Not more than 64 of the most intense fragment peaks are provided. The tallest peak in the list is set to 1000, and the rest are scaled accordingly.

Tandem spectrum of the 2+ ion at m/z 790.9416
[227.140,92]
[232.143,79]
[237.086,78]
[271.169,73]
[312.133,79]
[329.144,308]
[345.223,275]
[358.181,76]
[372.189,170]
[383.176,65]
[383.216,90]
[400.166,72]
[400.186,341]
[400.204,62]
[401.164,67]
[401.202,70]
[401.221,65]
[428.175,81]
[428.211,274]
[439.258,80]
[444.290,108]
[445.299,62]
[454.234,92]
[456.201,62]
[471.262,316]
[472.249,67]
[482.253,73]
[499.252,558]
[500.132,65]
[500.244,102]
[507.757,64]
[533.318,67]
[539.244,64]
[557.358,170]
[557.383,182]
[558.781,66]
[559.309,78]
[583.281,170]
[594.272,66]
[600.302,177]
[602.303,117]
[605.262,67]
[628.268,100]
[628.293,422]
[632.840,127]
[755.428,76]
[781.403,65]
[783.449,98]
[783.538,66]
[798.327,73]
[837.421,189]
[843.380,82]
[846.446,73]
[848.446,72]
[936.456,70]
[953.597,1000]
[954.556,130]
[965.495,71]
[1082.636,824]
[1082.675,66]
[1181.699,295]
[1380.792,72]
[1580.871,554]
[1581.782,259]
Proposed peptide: AEAGAVEPLWLVGLR
Conf.: 0.99
Modified residues: none; Precursor error: -2.3 ppm; Matched intensity: 55%; Backbone bonds with an ion: 9 of 14; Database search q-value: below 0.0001; Taxon: Caulobacter vibrioides; Order not shown by the fragments: A3-G4, P8-W10, G13-R15
Labelled peaks: b4 (329.14), y3 (345.22), a5 (372.19), b5 (400.19), int VEPL (439.26), y4 (444.29), b6 (499.25), y9-NH3^2+ (533.32), y5 (557.38), a7 (600.30), b7 (628.29), y14^2+ (755.43), y8 (953.60), y9 (1082.64), y10 (1181.70), y13 (1380.79), precursor (1580.87)

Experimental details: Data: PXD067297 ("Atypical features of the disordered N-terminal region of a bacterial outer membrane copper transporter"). In terms of species, the sample is from Caulobacter vibrioides NA1000. Sample conditions: strain: NA1000; medium: PYE. Digested with trypsin. The mass spectrometer used for acquisition was timsTOF Pro.